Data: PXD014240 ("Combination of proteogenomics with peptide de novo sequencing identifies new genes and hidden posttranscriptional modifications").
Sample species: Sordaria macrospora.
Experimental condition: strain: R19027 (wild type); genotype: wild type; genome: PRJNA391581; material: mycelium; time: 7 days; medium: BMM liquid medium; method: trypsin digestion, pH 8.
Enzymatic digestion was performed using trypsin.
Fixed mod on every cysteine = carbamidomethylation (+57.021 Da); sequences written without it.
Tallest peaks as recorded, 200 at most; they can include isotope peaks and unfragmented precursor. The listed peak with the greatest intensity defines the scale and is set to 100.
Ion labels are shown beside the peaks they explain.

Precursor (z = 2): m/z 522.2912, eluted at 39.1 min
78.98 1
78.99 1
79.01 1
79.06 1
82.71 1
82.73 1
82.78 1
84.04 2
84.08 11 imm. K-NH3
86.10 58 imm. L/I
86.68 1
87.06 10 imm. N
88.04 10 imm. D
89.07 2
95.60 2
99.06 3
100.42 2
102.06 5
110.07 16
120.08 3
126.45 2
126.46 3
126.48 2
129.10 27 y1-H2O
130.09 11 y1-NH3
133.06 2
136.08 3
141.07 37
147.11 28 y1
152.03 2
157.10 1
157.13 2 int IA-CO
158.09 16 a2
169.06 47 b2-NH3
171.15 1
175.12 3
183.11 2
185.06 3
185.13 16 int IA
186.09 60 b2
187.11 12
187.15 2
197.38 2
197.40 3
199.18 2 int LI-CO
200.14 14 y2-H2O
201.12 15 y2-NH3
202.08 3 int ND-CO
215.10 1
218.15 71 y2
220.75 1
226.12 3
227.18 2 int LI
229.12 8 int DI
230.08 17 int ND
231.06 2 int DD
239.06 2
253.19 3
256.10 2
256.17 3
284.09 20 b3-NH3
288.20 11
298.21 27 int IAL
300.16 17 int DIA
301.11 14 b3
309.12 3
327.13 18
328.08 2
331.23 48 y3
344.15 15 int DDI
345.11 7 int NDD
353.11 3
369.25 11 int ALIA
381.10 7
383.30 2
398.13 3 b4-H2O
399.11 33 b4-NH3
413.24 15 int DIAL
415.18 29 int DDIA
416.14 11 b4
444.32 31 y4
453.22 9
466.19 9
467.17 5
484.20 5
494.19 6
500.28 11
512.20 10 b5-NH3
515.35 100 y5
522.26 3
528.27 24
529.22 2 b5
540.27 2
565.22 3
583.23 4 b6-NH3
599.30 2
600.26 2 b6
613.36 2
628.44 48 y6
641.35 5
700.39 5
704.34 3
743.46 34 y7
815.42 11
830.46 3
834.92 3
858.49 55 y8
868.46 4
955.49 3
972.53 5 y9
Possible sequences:
1. ANDDIALIAK 99%
Modified residues: none | Chemical formula: C45H78N12O16 | Monoisotopic mass: 1042.5659 Da | Explained intensity: 76% | Backbone bonds with an ion: 9 of 9 | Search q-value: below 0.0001 | Protein: histidine kinase (SMACR_00616, A0A8S8ZHC5) | Residues: 940-949 | Measured neutral mass: 1042.568 Da